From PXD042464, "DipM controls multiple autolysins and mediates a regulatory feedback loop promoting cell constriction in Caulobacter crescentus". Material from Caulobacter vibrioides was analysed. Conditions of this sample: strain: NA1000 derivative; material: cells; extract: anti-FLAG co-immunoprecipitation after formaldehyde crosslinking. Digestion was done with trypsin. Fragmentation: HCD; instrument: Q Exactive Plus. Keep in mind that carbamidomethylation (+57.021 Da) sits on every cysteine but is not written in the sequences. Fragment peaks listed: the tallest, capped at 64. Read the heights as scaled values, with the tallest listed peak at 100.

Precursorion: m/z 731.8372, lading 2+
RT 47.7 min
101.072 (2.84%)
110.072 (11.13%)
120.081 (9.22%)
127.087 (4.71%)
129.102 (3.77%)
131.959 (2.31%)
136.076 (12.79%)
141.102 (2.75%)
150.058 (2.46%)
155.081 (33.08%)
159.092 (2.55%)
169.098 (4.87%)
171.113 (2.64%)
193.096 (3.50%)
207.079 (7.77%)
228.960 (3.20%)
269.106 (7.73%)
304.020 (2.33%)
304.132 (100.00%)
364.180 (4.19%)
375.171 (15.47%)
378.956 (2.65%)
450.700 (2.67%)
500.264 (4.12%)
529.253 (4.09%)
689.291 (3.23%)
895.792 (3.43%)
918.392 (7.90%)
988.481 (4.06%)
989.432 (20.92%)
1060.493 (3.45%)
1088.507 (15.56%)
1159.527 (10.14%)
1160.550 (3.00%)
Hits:
- HMLFCTQAVAPGM, 99%
Mods: only the fixed ones
Formula: C63H99N17O17S3
Calculated mass: 1461.6567 Da
Precursor mass error: +2.2 ppm
Cleavages seen: 9 of 12
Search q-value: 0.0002
Protein match: D-xylose 1-dehydrogenase (xylB, B8H1Z0)
Position in protein: 118-130
Organism: Caulobacter vibrioides
Observed mass: 1461.660 Da
Order not fixed by the main ion series: H1-M2, L3-F4, T6-Q7
Explained peaks: y1 = 150.058 | y2 = 207.079 | y3 = 304.132 | y4 = 375.171 | b2 = 269.106 | b4 = 529.253 | b5 = 689.291 | b7 = 918.392 | b8 = 989.432 | b9 = 1088.507 | b10 = 1159.527 | b3-H2O = 364.180 | b7-H2O 2+ = 450.700 | PG-CO internal = 127.087 | AP-CO internal = 141.102 | PG internal = 155.081 | AP internal = 169.098 | AV internal = 171.113 | imm(Q) = 101.072 | imm(H) = 110.072 | imm(F) = 120.081